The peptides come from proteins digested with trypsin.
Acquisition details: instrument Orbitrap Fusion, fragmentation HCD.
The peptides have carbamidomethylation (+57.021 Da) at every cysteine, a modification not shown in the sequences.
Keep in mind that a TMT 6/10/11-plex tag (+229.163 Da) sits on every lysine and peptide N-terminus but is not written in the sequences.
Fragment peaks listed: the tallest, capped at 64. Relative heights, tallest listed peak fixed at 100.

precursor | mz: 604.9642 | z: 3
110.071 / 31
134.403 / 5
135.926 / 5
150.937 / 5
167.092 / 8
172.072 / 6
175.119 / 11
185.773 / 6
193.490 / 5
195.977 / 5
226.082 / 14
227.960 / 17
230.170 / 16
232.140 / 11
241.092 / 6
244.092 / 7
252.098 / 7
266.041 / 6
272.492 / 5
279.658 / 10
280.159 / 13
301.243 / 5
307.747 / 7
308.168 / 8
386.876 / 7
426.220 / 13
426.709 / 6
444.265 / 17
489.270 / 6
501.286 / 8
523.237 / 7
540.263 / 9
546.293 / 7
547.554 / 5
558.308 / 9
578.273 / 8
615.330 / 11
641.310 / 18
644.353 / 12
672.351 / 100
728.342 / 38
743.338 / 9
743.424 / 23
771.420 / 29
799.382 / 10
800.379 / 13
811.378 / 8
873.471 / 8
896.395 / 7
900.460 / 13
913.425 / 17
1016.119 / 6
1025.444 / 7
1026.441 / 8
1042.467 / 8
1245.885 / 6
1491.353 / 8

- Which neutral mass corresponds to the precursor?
  Neutral mass: 1811.871 Da; formula: (m/z − 1.00728) × 3.

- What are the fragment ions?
  y1 +R (175.12) | y2 +G (232.14) | y4 +GH (426.22) | y5 +N (540.26) | y6 +T (641.31) | y7 +S (728.34) | y8 +A (799.38) | y9 +N (913.43) | y10 +E (1042.47) | b2 +VD (444.27) | b3 +G (501.29) | b4 +G (558.31) | b5 +G (615.33) | b6 +G (672.35) | b7 +V (771.42) | b8 +E (900.46) | y5-NH3 (523.24) | y9-NH3 (896.40) | y10-NH3 (1025.44) | b16-NH3^2 (811.38) | a1 (301.24) | a6 (644.35) | a7 (743.42) | int NG (172.07) | int EN-H2O (226.08) | int EN (244.09) | imm(H) (110.07) | whole tag (230.17) | y10-NH3+i (1026.44)

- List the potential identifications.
  VDGGGGVENASTNGHGR - high